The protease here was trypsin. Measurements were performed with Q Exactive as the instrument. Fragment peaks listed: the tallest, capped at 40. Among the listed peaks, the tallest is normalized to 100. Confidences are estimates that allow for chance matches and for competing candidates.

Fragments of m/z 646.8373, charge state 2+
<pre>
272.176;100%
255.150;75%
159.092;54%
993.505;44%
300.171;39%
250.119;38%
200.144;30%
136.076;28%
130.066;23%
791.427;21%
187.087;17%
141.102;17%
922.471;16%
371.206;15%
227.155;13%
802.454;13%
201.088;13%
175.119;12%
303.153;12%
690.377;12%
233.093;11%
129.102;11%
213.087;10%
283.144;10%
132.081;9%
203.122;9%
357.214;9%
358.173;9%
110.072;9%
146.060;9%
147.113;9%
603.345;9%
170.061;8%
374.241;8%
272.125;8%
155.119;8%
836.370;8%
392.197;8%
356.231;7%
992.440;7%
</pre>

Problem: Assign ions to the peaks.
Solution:
147.113  y1 +K
374.241  y3 +QV
603.345  y5 +TQ
690.377  y6 +S
791.427  y7 +T
922.471  y8 +M
993.505  y9 +A
300.171  b2 +WL
371.206  b3 +A
129.102  y1-H2O
356.231  y3-H2O
357.214  y3-NH3
272.176  a2
358.173  internal TQQ
159.092  W immonium

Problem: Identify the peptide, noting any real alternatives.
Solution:
1. WLAMTSTQQVK, 99%

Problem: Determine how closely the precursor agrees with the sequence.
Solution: Error in ppm: +0.5 (calculated m/z 646.8370).

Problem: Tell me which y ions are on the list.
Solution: y1, y3, y5, y6, y7, y8 and y9.

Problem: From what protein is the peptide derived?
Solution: Histidine--tRNA ligase, mitochondrial (NCU06914, Q7S3D9), residues 169 to 179.